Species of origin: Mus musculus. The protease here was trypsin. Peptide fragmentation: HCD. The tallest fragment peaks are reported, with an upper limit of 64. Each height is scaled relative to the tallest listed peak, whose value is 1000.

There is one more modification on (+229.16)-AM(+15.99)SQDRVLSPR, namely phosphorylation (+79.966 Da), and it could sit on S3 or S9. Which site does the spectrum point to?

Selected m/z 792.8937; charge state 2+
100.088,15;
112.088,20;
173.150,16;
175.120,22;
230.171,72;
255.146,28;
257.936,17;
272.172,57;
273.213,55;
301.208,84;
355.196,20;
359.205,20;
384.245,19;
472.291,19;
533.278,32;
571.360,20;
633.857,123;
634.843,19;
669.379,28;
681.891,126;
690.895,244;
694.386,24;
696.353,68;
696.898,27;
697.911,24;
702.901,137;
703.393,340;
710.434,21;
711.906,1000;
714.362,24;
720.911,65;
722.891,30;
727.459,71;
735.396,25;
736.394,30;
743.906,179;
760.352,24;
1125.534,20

The modification resides on S3; written in full, (+229.16)-AM(+15.99)S(+79.97)QDRVLSPR. When tested against y3 at 359.205, y5 at 571.360 and y6 at 727.459, the placement at S3 holds and the placement at S9 does not.

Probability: 0.99
Identified fragments:
  112.088 Imm-R-NH3
  175.120 y1
  230.171 intact tag
  255.146 y2-NH3
  272.172 y2
  273.213 a1
  301.208 b1
  359.205 y3
  384.245 b2-CH4SO
  472.291 y4
  571.360 y5
  710.434 y6-NH3
  727.459 y6
  743.906 prec-H3PO4++
  760.352 b5-H3PO4